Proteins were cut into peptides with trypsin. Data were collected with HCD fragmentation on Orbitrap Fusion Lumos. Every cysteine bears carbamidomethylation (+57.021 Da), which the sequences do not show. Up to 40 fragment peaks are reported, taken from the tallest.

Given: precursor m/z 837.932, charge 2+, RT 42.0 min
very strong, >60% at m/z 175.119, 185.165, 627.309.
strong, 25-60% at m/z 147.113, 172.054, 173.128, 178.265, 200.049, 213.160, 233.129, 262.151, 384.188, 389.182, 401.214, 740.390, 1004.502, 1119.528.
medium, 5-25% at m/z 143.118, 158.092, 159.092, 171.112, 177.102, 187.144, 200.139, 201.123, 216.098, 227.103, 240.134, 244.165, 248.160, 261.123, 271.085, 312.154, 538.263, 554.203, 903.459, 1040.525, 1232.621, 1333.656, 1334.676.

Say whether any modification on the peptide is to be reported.
No, nothing to report.

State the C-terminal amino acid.
Arginine, R.

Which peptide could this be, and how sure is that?
LVETLDTYIPEPER
Estimated probability: 99%

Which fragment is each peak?
158.092 -> y1-NH3, 175.119 -> y1, 185.165 -> a2, 213.160 -> b2, 227.103 -> internal-PE, 384.188 -> y3-NH3, 401.214 -> y3, 627.309 -> y5, 740.390 -> y6, 903.459 -> y7, 1004.502 -> y8, 1119.528 -> y9, 1232.621 -> y10, 1333.656 -> y11

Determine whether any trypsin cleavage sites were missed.
Zero.